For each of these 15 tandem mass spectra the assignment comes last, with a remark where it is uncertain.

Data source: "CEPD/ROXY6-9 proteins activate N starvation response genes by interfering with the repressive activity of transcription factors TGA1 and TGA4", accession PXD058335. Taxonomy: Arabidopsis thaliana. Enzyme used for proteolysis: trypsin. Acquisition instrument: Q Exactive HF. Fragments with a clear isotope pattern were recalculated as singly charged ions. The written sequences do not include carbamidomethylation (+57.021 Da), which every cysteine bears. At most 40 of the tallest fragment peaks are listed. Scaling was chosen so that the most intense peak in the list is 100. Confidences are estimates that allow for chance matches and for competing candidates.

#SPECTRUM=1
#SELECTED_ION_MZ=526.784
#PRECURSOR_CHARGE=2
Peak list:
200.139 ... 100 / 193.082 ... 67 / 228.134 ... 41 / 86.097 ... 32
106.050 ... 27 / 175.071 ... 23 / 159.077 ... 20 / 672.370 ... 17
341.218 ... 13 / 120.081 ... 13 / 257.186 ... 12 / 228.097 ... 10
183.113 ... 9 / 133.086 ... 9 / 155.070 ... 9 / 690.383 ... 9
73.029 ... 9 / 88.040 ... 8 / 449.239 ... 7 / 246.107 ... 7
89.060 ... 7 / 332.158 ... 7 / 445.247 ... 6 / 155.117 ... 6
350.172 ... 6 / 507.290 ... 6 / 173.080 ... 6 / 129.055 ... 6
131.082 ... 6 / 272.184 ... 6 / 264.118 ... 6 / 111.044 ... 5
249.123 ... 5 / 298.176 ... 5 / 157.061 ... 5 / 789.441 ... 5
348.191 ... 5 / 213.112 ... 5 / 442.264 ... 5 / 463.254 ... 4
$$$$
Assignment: NILTTFVASS
Confidence: 99%
Modifications: none | Formula: C47H77N11O16 | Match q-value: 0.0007 | Observed mass: 1051.553 Da
Fragment assignments: 106.050 (y1+) | 193.082 (y2+) | 264.118 (y3+) | 228.134 (b2+) | 341.218 (b3+) | 442.264 (b4+) | 690.383 (b6+) | 789.441 (b7+) | 88.040 (y1-H2O+) | 175.071 (y2-H2O+) | 246.107 (y3-H2O+) | 672.370 (b6-H2O+) | 200.139 (a2+) | 131.082 (int AS-CO) | 159.077 (int AS) | 249.123 (int TF) | 332.158 (int TTF-H2O) | 348.191 (int TFV) | 350.172 (int TTF) | 449.239 (int TTFV) | 463.254 (int LTTF) | 86.097 (L/I immonium) | 120.081 (F immonium)

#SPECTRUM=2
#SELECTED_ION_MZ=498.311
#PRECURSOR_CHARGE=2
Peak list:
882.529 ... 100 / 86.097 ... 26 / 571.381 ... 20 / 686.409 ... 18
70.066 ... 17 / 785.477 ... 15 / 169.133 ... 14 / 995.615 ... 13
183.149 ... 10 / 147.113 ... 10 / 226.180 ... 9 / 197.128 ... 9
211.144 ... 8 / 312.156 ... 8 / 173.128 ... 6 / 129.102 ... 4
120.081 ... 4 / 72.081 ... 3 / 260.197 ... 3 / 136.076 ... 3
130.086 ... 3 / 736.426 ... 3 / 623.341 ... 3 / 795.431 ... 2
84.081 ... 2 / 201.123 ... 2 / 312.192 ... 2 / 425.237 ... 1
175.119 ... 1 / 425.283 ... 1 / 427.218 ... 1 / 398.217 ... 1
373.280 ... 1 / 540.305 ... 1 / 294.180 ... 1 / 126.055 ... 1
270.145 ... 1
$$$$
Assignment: LPVDPTLLK
Confidence: 99%
Modifications: none | Formula: C47H82N10O13 | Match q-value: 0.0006 | Observed mass: 994.607 Da
Fragment assignments: 147.113 (y1+) | 260.197 (y2+) | 373.280 (y3+) | 571.381 (y5+) | 686.409 (y6+) | 785.477 (y7+) | 882.529 (y8+) | 211.144 (b2+) | 425.237 (b4+) | 623.341 (b6+) | 736.426 (b7+) | 129.102 (y1-H2O+) | 130.086 (y1-NH3+) | 183.149 (a2+) | 995.615 (p+) | 169.133 (int PV-CO) | 197.128 (int PV) | 294.180 (int PTL-H2O) | 312.156 (int PVD) | 312.192 (int PTL) | 427.218 (int DPTL) | 70.066 (P immonium) | 72.081 (V immonium) | 84.081 (K-NH3 immonium) | 86.097 (L/I immonium)

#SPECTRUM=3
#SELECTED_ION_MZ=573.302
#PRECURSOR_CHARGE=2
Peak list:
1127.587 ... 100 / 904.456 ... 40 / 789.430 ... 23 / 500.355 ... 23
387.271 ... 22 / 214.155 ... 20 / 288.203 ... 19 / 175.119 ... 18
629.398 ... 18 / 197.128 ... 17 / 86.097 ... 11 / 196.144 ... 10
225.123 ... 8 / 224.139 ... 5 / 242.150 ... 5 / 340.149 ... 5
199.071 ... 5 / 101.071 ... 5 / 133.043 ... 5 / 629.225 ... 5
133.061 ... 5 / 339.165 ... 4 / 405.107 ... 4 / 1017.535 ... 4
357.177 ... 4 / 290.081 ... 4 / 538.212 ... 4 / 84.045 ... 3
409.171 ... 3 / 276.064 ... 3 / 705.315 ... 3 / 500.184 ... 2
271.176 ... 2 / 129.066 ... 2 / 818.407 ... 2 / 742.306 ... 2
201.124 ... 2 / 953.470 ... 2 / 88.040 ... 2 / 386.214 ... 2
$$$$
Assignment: QLDCEIVIR
Confidence: 75%
Also possible: QLDCELVIR, 25%
Observed mass: 1144.589 Da
Fragment assignments (top candidate): 175.119 (y1+) | 288.203 (y2+) | 387.271 (y3+) | 500.355 (y4+) | 629.398 (y5+) | 789.430 (y6+) | 904.456 (y7+) | 1017.535 (y8+) | 242.150 (b2+) | 357.177 (b3+) | 271.176 (y2-NH3+) | 386.214 (y6-H2O++) | 224.139 (b2-H2O+) | 225.123 (b2-NH3+) | 339.165 (b3-H2O+) | 340.149 (b3-NH3+) | 500.184 (b4-NH3+) | 629.225 (b5-NH3+) | 742.306 (b6-NH3+) | 953.470 (b8-H2O+) | 101.071 (a1+) | 214.155 (a2+) | 276.064 (int DC) | 290.081 (int CE) | 405.107 (int DCE) | 84.045 (E-H2O immonium) | 86.097 (L/I immonium) | 88.040 (D immonium) | 133.043 (C(cam) immonium)

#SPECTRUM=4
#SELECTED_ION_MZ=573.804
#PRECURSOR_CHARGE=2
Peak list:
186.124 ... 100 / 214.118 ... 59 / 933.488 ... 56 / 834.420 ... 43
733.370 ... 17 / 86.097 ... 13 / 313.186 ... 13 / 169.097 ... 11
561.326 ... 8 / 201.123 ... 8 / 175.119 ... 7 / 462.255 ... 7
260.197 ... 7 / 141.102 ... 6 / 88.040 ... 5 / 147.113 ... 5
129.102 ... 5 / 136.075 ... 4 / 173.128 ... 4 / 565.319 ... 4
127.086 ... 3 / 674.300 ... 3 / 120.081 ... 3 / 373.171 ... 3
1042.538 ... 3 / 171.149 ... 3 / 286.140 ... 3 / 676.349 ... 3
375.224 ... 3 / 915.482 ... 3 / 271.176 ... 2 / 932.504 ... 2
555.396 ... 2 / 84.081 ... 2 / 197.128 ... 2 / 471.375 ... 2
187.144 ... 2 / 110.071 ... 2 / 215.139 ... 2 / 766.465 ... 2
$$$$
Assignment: NVVTGDVSDLK
Confidence: 99%
Modifications: none | Formula: C48H83N13O19 | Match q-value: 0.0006 | Observed mass: 1145.593 Da
Fragment assignments: 147.113 (y1+) | 260.197 (y2+) | 375.224 (y3+) | 462.255 (y4+) | 561.326 (y5+) | 676.349 (y6+) | 733.370 (y7+) | 834.420 (y8+) | 933.488 (y9+) | 214.118 (b2+) | 313.186 (b3+) | 129.102 (y1-H2O+) | 915.482 (y9-H2O+) | 186.124 (a2+) | 173.128 (int VT-CO) | 201.123 (int VT) | 373.171 (int VTGD) | 84.081 (K-NH3 immonium) | 86.097 (L/I immonium) | 88.040 (D immonium)

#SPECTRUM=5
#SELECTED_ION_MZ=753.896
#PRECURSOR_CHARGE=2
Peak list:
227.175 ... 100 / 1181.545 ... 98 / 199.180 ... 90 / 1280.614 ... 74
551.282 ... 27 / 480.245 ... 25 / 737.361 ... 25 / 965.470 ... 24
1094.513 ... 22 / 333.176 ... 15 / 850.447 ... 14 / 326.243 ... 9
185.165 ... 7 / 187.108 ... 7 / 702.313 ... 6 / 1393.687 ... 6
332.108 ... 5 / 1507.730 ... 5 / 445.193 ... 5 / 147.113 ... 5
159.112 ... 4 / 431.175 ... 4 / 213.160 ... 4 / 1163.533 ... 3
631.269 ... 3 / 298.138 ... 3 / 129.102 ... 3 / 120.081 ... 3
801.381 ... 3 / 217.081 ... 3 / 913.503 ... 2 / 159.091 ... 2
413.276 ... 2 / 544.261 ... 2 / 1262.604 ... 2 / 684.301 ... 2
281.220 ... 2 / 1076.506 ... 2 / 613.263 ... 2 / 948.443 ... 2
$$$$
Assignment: LLVSEDLWAFGEK
Confidence: 99%
Modifications: none | Formula: C71H107N15O21 | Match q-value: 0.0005 | Observed mass: 1505.777 Da
Fragment assignments: 147.113 (y1+) | 333.176 (y3+) | 480.245 (y4+) | 551.282 (y5+) | 737.361 (y6+) | 850.447 (y7+) | 965.470 (y8+) | 1094.513 (y9+) | 1181.545 (y10+) | 1280.614 (y11+) | 1393.687 (y12+) | 227.175 (b2+) | 326.243 (b3+) | 413.276 (b4+) | 129.102 (y1-H2O+) | 948.443 (y8-NH3+) | 1076.506 (y9-H2O+) | 1163.533 (y10-H2O+) | 1262.604 (y11-H2O+) | 199.180 (a2+) | 159.112 (int VS-CO) | 185.165 (int LV-CO) | 187.108 (int VS) | 213.160 (int LV) | 217.081 (int SE) | 332.108 (int SED) | 431.175 (int VSED) | 445.193 (int SEDL) | 120.081 (F immonium) | 159.091 (W immonium)

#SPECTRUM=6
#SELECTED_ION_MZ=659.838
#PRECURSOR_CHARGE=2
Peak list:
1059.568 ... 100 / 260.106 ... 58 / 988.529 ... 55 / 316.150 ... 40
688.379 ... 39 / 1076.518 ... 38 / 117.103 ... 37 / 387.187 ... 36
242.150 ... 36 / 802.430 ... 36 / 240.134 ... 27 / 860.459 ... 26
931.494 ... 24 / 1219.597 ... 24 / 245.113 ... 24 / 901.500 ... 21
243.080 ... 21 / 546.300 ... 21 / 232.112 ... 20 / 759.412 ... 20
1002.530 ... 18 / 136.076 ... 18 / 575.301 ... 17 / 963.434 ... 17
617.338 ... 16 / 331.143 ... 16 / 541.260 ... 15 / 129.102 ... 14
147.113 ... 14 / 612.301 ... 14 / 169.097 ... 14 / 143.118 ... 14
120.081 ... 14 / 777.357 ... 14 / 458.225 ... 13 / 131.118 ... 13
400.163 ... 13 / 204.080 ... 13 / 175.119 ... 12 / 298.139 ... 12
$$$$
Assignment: VCASVNLADELK
Confidence: 99%
Modifications: only the fixed ones | Formula: C55H95N15O20S | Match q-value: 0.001 | Observed mass: 1317.661 Da
Fragment assignments: 147.113 (y1+) | 575.301 (y5+) | 802.430 (y7+) | 901.500 (y8+) | 988.529 (y9+) | 1059.568 (y10+) | 1219.597 (y11+) | 260.106 (b2+) | 331.143 (b3+) | 129.102 (y1-H2O+) | 400.163 (b4-H2O+) | 232.112 (a2+)

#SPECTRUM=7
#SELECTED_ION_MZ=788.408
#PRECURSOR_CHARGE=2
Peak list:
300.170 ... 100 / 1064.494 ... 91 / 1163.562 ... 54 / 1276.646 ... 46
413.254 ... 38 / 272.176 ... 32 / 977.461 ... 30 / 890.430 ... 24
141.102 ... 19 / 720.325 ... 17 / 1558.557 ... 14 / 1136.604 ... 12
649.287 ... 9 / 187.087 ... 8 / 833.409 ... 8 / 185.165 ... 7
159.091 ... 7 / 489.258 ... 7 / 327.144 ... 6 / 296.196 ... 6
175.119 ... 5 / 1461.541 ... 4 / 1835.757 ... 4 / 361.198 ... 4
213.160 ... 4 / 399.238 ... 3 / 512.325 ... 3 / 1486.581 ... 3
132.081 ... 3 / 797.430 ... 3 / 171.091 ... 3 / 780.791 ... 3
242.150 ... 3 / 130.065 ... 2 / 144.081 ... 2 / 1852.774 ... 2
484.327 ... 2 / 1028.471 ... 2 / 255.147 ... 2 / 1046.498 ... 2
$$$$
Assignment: LWLVSSGLACGAWR
Confidence: 99%
Modifications: only the fixed ones | Formula: C72H110N20O18S | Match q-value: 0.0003 | Observed mass: 1574.801 Da
Fragment assignments: 175.119 (y1+) | 361.198 (y2+) | 489.258 (y4+) | 649.287 (y5+) | 720.325 (y6+) | 833.409 (y7+) | 890.430 (y8+) | 977.461 (y9+) | 1064.494 (y10+) | 1163.562 (y11+) | 1276.646 (y12+) | 300.170 (b2+) | 413.254 (b3+) | 512.325 (b4+) | 272.176 (a2+) | 484.327 (a4+) | 185.165 (int LV-CO) | 213.160 (int LV) | 242.150 (int GLA) | 399.238 (int WLV) | 159.091 (W immonium)

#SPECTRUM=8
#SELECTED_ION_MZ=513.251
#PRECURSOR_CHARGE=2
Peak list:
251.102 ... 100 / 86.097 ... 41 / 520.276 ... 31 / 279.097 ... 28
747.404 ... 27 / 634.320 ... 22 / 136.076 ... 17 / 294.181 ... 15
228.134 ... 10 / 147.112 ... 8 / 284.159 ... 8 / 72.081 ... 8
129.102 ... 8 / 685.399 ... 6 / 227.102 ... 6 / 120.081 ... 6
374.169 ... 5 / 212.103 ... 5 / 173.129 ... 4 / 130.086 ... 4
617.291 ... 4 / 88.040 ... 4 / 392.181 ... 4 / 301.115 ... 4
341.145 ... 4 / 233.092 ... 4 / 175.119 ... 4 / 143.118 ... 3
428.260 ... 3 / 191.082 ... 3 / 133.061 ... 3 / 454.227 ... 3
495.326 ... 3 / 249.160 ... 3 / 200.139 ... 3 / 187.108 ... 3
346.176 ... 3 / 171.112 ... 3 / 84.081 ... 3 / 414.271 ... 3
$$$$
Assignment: DYINPEFK
Confidence: 99%
Modifications: none | Formula: C48H68N10O15 | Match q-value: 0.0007 | Source protein: Trifunctional UDP-glucose 4,6-dehydratase/UDP-4-keto-6-deoxy-D-glucose 3,5-epimerase/UDP-4-keto-L-rhamnose-reductase RHM1 (RHM1, Q9SYM5) | Taxon: Arabidopsis thaliana | Observed mass: 1024.487 Da
Fragment assignments: 147.112 (y1+) | 294.181 (y2+) | 520.276 (y4+) | 634.320 (y5+) | 747.404 (y6+) | 279.097 (b2+) | 392.181 (b3+) | 129.102 (y1-H2O+) | 130.086 (y1-NH3+) | 617.291 (y5-NH3+) | 374.169 (b3-H2O+) | 88.040 (a1+) | 251.102 (a2+) | 200.139 (int IN-CO) | 212.103 (int NP) | 227.102 (int PE) | 228.134 (int IN) | 341.145 (int NPE) | 454.227 (int INPE) | 84.081 (K-NH3 immonium) | 86.097 (L/I immonium) | 120.081 (F immonium) | 136.076 (Y immonium)

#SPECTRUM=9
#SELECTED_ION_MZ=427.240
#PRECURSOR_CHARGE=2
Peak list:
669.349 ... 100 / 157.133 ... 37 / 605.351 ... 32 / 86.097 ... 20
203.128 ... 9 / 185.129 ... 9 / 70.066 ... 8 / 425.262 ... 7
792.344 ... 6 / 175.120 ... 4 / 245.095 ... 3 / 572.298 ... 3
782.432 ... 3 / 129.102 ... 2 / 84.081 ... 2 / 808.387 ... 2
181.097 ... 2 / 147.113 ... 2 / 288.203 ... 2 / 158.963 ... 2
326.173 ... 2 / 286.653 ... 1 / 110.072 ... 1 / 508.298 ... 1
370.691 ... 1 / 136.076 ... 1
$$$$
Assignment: ALPM(ox)HIR
Confidence: 99%
Modifications: oxidation on M4 | Formula: C37H64N12O9S | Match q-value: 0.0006 | Source protein: Beta-lactoglobulin (LGB, P02754) | Taxon: Bos taurus | Observed mass: 852.465 Da
Fragment assignments: 175.120 (y1+) | 288.203 (y2+) | 425.262 (y3+) | 572.298 (y4+) | 286.653 (y4++) | 669.349 (y5+) | 782.432 (y6+) | 185.129 (b2+) | 508.298 (y4-CH4SO+) | 605.351 (y5-CH4SO+) | 157.133 (a2+) | 245.095 (int PM(ox)) | 70.066 (P immonium) | 86.097 (L/I immonium) | 110.072 (H immonium)

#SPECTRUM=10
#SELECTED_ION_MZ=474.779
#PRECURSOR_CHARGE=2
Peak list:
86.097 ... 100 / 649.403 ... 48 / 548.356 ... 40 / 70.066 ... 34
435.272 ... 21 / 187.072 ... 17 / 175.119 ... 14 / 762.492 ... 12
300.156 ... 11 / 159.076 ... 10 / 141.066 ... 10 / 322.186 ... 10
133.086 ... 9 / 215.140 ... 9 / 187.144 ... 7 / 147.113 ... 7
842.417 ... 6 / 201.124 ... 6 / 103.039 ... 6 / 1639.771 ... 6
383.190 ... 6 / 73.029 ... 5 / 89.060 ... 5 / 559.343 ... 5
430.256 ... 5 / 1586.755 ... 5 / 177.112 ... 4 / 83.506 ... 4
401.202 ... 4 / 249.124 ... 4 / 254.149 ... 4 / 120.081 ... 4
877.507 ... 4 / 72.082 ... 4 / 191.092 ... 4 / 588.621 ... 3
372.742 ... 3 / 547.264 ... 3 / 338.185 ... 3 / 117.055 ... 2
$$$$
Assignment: ADLTLLFR
Confidence: 99%
Modifications: none | Formula: C44H73N11O12 | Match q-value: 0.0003 | Observed mass: 947.543 Da
Fragment assignments: 175.119 (y1+) | 322.186 (y2+) | 435.272 (y3+) | 548.356 (y4+) | 649.403 (y5+) | 762.492 (y6+) | 877.507 (y7+) | 187.072 (b2+) | 300.156 (b3+) | 401.202 (b4+) | 372.742 (y6-H2O++) | 430.256 (y7-H2O++) | 383.190 (b4-H2O+) | 159.076 (a2+) | 187.144 (int LT-CO) | 215.140 (int LT) | 86.097 (L/I immonium) | 120.081 (F immonium)

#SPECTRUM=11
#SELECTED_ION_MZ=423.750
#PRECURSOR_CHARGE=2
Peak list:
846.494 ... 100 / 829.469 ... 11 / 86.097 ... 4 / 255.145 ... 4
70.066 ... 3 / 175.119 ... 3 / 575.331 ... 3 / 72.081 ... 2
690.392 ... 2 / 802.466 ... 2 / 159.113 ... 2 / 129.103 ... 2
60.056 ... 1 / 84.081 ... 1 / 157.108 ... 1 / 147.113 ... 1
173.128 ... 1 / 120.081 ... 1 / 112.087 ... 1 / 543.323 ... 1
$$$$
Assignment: RFTGLPR
Confidence: 90%
Modifications: none | Formula: C38H63N13O9 | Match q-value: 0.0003 | Observed mass: 845.485 Da
Fragment assignments: 175.119 (y1+) | 543.323 (y5+) | 690.392 (y6+) | 575.331 (b5+) | 157.108 (y1-H2O+) | 255.145 (y2-NH3+) | 846.494 (p+) | 70.066 (P immonium) | 86.097 (L/I immonium) | 112.087 (R-NH3 immonium) | 120.081 (F immonium)

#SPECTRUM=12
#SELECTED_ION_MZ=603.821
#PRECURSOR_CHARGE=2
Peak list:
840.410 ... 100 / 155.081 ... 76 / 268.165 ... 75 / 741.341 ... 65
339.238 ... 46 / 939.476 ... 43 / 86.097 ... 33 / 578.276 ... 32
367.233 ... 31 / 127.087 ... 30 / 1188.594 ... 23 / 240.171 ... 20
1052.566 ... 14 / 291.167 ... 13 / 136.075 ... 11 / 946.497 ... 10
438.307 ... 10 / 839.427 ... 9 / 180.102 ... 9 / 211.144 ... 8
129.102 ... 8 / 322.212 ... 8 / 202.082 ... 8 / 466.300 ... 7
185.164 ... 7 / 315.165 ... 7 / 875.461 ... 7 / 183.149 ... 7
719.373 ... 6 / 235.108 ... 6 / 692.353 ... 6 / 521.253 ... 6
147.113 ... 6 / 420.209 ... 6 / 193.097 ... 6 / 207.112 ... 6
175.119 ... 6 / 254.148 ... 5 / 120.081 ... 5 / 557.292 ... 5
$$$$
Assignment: GPLVVYGTEGSK
Confidence: 99%
Modifications: none | Formula: C54H87N13O18 | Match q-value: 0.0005 | Observed mass: 1205.627 Da
Fragment assignments: 147.113 (y1+) | 291.167 (y3+) | 420.209 (y4+) | 521.253 (y5+) | 578.276 (y6+) | 741.341 (y7+) | 840.410 (y8+) | 939.476 (y9+) | 1052.566 (y10+) | 155.081 (b2+) | 268.165 (b3+) | 367.233 (b4+) | 466.300 (b5+) | 129.102 (y1-H2O+) | 127.087 (a2+) | 240.171 (a3+) | 339.238 (a4+) | 438.307 (a5+) | 183.149 (int PL-CO) | 211.144 (int PL) | 86.097 (L/I immonium) | 136.075 (Y immonium)

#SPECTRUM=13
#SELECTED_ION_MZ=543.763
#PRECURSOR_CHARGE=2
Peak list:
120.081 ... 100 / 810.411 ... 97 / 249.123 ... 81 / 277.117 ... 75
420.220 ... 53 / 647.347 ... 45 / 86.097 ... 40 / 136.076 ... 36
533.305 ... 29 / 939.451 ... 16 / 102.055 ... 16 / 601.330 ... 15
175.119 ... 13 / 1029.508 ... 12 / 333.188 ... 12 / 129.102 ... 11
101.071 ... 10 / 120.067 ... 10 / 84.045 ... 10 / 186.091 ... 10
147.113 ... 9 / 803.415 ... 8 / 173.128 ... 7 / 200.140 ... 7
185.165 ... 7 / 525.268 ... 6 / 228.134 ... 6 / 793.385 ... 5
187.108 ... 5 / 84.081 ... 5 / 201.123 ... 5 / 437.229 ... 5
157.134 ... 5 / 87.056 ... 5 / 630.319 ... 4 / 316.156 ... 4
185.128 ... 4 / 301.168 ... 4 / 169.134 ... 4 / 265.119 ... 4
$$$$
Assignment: FEYNISSAR
Confidence: 99%
Modifications: none | Formula: C48H71N13O16 | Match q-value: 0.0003 | Source protein: Pseudouridine kinase (PUKI, Q94AT3) | Taxon: Arabidopsis thaliana | Observed mass: 1085.511 Da
Fragment assignments: 175.119 (y1+) | 333.188 (y3+) | 420.220 (y4+) | 533.305 (y5+) | 647.347 (y6+) | 810.411 (y7+) | 939.451 (y8+) | 277.117 (b2+) | 630.319 (y6-NH3+) | 793.385 (y7-NH3+) | 249.123 (a2+) | 173.128 (int IS-CO) | 200.140 (int NI-CO) | 201.123 (int IS) | 228.134 (int NI) | 84.045 (E-H2O immonium) | 86.097 (L/I immonium) | 87.056 (N immonium) | 102.055 (E immonium) | 120.081 (F immonium) | 136.076 (Y immonium)

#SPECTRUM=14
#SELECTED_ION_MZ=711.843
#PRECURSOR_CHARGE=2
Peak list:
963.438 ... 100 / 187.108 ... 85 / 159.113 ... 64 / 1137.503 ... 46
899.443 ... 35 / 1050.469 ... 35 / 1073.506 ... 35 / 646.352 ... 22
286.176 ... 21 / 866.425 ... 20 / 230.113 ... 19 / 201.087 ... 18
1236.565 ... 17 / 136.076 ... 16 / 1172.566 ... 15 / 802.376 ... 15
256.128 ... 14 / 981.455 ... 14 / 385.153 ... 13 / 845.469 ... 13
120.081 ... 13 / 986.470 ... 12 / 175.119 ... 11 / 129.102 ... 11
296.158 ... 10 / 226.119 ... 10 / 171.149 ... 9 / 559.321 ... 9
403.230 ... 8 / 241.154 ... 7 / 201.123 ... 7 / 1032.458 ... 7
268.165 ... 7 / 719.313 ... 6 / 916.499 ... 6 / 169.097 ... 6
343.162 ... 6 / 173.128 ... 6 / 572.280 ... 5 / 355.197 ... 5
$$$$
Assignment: SVVSSPFM(ox)YSFR
Confidence: 99%
Modifications: oxidation on M8 | Formula: C65H95N15O19S | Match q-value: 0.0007 | Observed mass: 1421.671 Da
Fragment assignments: 175.119 (y1+) | 572.280 (y4+) | 719.313 (y5+) | 963.438 (y7+) | 1050.469 (y8+) | 1137.503 (y9+) | 1236.565 (y10+) | 187.108 (b2+) | 286.176 (b3+) | 899.443 (y7-CH4SO+) | 986.470 (y8-CH4SO+) | 1032.458 (y8-H2O+) | 1073.506 (y9-CH4SO+) | 1172.566 (y10-CH4SO+) | 169.097 (b2-H2O+) | 268.165 (b3-H2O+) | 355.197 (b4-H2O+) | 159.113 (a2+) | 120.081 (F immonium) | 136.076 (Y immonium)

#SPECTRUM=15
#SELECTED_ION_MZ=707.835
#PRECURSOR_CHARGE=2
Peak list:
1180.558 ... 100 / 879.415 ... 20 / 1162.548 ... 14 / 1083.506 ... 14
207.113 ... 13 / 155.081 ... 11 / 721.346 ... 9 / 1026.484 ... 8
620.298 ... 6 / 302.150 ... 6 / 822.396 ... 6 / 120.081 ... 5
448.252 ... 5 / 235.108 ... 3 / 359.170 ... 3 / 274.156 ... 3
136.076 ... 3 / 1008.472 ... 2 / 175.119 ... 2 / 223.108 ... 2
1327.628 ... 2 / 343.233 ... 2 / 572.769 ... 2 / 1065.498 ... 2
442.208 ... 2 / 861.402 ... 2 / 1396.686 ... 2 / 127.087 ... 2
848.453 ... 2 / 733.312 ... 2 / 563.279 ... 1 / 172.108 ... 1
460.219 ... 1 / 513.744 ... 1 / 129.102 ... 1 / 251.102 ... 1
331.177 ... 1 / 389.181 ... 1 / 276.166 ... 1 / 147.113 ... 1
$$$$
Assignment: SFPGFGTTGDTATR
Confidence: 99%
Modifications: none | Formula: C61H91N17O22 | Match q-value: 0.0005 | Observed mass: 1413.655 Da
Fragment assignments: 175.119 (y1+) | 276.166 (y2+) | 448.252 (y4+) | 563.279 (y5+) | 620.298 (y6+) | 721.346 (y7+) | 822.396 (y8+) | 879.415 (y9+) | 1026.484 (y10+) | 513.744 (y10++) | 1083.506 (y11+) | 1180.558 (y12+) | 1327.628 (y13+) | 235.108 (b2+) | 389.181 (b4+) | 861.402 (y9-H2O+) | 1008.472 (y10-H2O+) | 1065.498 (y11-H2O+) | 1162.548 (y12-H2O+) | 207.113 (a2+) | 127.087 (int PG-CO) | 155.081 (int PG) | 302.150 (int FPG) | 359.170 (int PGFG) | 460.219 (int PGFGT) | 120.081 (F immonium)